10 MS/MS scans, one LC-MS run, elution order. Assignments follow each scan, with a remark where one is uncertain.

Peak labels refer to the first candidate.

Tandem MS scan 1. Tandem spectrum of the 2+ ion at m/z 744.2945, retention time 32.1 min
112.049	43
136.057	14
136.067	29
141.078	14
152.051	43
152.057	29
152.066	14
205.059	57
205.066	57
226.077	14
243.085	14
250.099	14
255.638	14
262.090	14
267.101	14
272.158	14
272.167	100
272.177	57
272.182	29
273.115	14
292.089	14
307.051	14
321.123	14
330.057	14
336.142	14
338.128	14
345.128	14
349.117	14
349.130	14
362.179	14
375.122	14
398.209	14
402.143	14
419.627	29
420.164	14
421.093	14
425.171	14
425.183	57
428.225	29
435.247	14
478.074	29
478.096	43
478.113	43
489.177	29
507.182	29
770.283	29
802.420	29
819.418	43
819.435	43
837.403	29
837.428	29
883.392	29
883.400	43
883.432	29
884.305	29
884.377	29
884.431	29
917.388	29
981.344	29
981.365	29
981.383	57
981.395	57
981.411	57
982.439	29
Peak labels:
205.066  b2
262.090  b3
272.167  y2
321.123  a4
349.117  b4
402.143  b5-H2O
428.225  y4-H3PO4
489.177  b6-H2O
507.182  b6
770.283  y6
883.400  y9-H3PO4
917.388  y9-CH4SO
981.383  y9
Sequence: M[Oxidation]GGSASPGGPM[Oxidation]SS[Phospho]PR (strong, 90%) or M[Oxidation]GGSASPGGPM[Oxidation]S[Phospho]SPR (very weak, 10%)
Localization is not certain.

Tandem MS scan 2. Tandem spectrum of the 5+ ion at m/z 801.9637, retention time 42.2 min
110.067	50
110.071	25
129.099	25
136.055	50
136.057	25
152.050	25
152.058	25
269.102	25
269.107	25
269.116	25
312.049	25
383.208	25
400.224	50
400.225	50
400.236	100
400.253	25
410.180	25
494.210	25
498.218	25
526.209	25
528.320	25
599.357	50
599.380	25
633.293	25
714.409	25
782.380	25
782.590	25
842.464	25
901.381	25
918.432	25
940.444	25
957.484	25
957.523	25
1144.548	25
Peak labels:
110.071  Imm-H
269.107  b2
383.208  y3-NH3
400.225  y3
410.180  b7++
526.209  b4
528.320  y4
599.357  y5
842.464  y8
901.381  b8-NH3
918.432  b8
940.444  y9-NH3
957.484  y9
Sequence: HMQEVHGVS[Phospho]IQHDSDDERDKEAPAAGEDGADAKPQR (weak, 45%) or HMQEVHGVSIQHDS[Phospho]DDERDKEAPAAGEDGADAKPQR (weak, 45%)
Localization is not certain.

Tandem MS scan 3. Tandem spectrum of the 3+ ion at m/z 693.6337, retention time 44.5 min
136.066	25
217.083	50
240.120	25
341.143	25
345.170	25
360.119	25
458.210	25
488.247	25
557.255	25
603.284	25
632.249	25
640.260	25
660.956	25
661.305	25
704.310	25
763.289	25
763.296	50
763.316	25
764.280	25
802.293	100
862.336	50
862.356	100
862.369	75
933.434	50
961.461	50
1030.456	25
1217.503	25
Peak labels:
217.083  y2-H3PO4
345.170  y3-H3PO4
632.249  b6
660.956  parent-H3PO4+++
704.310  y6-H3PO4
763.296  b7
802.293  y6
862.356  b8
933.434  y8-H3PO4
1030.456  b10-H2O
1217.503  y10
Sequence: DSADKDMVVSTQTEEKS[Phospho]E (moderate, 80%) or DSADKDMVVSTQT[Phospho]EEKSE (very weak, 10%)
Localization is not certain.

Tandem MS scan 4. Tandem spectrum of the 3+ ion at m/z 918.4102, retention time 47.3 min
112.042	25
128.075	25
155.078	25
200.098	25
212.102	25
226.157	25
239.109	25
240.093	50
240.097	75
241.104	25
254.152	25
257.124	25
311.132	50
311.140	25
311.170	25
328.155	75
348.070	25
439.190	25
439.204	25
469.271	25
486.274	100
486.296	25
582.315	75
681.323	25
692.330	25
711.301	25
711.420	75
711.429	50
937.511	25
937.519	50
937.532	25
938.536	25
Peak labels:
226.157  internal PK
240.097  b2-NH3
257.124  b2
311.132  b3-NH3
328.155  b3
439.190  b4-NH3
486.274  y4
582.315  y10++
711.420  y6
937.511  y8
Sequence: QQAQVT[Phospho]AAEDTAS[Phospho]EPEPEPKPVDR (weak, 50%) or QQAQVT[Phospho]AAEDT[Phospho]ASEPEPEPKPVDR (very weak, 30%) or QQAQVTAAEDT[Phospho]AS[Phospho]EPEPEPKPVDR (very weak, 10%)
Localization is not certain.

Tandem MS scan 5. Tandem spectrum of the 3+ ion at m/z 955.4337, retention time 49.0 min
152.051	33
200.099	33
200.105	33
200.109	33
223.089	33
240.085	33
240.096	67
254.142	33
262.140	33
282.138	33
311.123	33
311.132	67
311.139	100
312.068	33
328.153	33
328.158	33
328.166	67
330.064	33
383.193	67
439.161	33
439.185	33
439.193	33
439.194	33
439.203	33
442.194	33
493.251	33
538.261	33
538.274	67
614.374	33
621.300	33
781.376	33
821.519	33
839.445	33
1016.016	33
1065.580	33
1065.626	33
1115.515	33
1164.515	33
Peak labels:
240.096  b2
311.132  b3
439.194  b4
538.261  b5
614.374  y5
621.300  b6-H3PO4
1065.626  y9
Sequence: [Gln->pyro-Glu]-QQAQVT[Phospho]AAEDTAS[Phospho]EPEPEPKPVDRK (very weak, 35%) or [Gln->pyro-Glu]-QQAQVTAAEDT[Phospho]AS[Phospho]EPEPEPKPVDRK (very weak, 35%) or [Gln->pyro-Glu]-QQAQVT[Phospho]AAEDT[Phospho]ASEPEPEPKPVDRK (very weak, 15%)
Localization is not certain.

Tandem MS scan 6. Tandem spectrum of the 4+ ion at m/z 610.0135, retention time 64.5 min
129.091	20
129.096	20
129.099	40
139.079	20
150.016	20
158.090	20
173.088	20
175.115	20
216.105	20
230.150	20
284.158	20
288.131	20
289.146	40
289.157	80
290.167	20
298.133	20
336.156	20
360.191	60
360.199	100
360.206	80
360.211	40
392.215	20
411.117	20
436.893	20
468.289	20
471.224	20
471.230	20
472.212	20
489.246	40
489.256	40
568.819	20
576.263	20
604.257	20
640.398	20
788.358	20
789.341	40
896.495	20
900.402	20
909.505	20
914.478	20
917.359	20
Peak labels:
158.090  y1-NH3
175.115  y1
284.158  internal PSV
288.131  b2
289.157  y3
360.199  y4
471.230  y5-H2O
472.212  y5-NH3
489.246  y5
604.257  y6
914.478  b8
917.359  b15++
Sequence: WTKPSVTNIS[Phospho]LDEDS[Phospho]DEAGGR (very weak, 20%) or WTKPS[Phospho]VTNIS[Phospho]LDEDSDEAGGR (very weak, 15%) or WTKPSVT[Phospho]NIS[Phospho]LDEDSDEAGGR (very weak, 15%) or WTKPS[Phospho]VTNISLDEDS[Phospho]DEAGGR (very weak, 10%)
Localization is not certain.

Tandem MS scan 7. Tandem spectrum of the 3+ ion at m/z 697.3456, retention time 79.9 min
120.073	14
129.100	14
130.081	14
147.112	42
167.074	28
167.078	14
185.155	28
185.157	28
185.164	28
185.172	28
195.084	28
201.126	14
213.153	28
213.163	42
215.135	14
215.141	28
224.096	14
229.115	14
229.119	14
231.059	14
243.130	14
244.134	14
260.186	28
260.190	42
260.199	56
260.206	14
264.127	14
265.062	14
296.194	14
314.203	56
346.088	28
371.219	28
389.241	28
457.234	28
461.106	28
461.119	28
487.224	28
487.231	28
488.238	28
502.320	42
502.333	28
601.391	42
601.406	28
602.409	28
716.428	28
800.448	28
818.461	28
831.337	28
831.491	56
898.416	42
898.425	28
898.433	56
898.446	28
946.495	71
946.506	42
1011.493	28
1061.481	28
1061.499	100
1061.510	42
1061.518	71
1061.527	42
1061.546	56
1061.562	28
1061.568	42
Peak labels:
147.112  y1
185.164  a2
213.163  b2
260.199  y2
296.194  b3-H2O
314.203  b3
346.088  internal DDD
389.241  y3
502.320  y4
601.391  y5
716.428  y6
898.416  b9-H2O
1011.493  b10-H2O
1061.499  y9
Sequence: VLTPS[Phospho]PPGSIDDDDVLELK (moderate, 70%) or VLT[Phospho]PSPPGSIDDDDVLELK (very weak, 15%) or VLTPSPPGS[Phospho]IDDDDVLELK (very weak, 10%)
Localization is not certain.

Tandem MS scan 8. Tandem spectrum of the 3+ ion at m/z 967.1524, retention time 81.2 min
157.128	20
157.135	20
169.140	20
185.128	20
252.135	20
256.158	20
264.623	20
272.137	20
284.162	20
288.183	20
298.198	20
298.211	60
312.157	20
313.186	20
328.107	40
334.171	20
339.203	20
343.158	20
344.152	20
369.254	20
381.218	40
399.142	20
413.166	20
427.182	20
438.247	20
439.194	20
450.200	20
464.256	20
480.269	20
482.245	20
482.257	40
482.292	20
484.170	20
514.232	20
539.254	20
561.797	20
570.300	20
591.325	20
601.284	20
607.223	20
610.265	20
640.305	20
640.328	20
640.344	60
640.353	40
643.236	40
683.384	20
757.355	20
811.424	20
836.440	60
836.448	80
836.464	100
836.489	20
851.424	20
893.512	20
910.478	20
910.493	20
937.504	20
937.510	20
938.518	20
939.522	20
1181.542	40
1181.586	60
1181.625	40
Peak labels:
157.135  a2
185.128  b2
284.162  internal PVS
298.211  b3
312.157  y6-NH3++
313.186  internal LAQ
343.158  internal NEV
369.254  b4
381.218  y3
464.256  y4-H2O
482.257  y4
640.328  y6
811.424  b8
836.448  y8
910.493  b9
937.504  y9
1181.586  y11
Sequence: LALAQANEVAASALES[Phospho]VDETPVSATYAK (moderate, 75%) or LALAQANEVAASALESVDET[Phospho]PVSATYAK (very weak, 10%)
Localization is not certain.

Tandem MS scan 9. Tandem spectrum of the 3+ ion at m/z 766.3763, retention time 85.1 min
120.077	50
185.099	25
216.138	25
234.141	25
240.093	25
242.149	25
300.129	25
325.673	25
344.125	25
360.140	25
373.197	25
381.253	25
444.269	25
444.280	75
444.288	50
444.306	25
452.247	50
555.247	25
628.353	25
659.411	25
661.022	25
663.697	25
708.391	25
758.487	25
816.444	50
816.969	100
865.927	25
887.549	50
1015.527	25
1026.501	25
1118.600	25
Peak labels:
216.138  y2-H2O
234.141  y2
360.140  internal TEE
444.269  y8++
444.280  y4
659.411  y6
708.391  y13++
758.487  y7
816.444  y15-H3PO4++
Sequence: IS[Phospho]STVS[Phospho]FGQLTEEVSKPLSK (very weak, 35%) or ISS[Phospho]TVS[Phospho]FGQLTEEVSKPLSK (very weak, 30%) or ISST[Phospho]VS[Phospho]FGQLTEEVSKPLSK (very weak, 10%)
Localization is not certain.

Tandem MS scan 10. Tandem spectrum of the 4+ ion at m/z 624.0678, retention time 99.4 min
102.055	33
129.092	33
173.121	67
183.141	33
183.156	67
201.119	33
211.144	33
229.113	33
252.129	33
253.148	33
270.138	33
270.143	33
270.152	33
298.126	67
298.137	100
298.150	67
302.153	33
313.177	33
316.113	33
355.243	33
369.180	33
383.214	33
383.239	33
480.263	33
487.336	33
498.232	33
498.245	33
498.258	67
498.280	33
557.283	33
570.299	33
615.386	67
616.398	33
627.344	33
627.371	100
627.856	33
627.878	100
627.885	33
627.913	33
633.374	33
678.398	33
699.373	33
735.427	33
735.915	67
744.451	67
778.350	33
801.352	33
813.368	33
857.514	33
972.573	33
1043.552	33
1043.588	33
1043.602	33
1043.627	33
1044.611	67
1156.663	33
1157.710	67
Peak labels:
102.055  Imm-E
270.143  b3-H3PO4
316.113  internal DAE
487.336  y4
498.258  b5-H3PO4
615.386  y5
627.371  y11++
627.878  y11++ iso1
744.451  y6
813.368  b8-H3PO4
857.514  y7
1043.588  y9
1156.663  y10
Sequence: SLS[Phospho]LDAEDLDTPIADLEQALKR (weak, 45%) or S[Phospho]LSLDAEDLDTPIADLEQALKR (very weak, 35%) or SLSLDAEDLDT[Phospho]PIADLEQALKR (very weak, 5%)
Localization is not certain.

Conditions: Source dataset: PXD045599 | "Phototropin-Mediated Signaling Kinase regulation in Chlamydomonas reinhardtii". The sample material stems from Chlamydomonas reinhardtii. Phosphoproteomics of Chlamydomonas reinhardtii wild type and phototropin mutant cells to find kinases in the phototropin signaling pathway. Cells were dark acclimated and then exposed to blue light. Digestion was done with trypsin. Measured on TripleTOF 5600.